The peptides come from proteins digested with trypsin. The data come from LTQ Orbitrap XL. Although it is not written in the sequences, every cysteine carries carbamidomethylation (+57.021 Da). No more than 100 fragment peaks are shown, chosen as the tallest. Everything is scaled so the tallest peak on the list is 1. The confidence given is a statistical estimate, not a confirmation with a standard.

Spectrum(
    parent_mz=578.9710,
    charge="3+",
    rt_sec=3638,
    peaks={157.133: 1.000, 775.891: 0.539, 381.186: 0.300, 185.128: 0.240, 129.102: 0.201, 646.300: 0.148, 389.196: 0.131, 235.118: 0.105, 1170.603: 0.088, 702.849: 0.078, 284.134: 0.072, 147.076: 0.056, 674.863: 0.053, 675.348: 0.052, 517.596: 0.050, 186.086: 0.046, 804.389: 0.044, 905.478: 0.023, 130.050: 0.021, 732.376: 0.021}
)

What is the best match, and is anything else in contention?
AISDTDKVKPGLEPHQ
Confidence: very strong

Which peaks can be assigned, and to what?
[(147.076, "y1"), (284.134, "y2"), (381.186, "y3"), (389.196, "y7^2+"), (905.478, "y8"), (674.863, "y12^2+"), (732.376, "y13^2+"), (775.891, "y14^2+"), (517.596, "y14^3+"), (185.128, "b2"), (130.050, "y1-17"), (157.133, "a2"), (235.118, "int. PH")]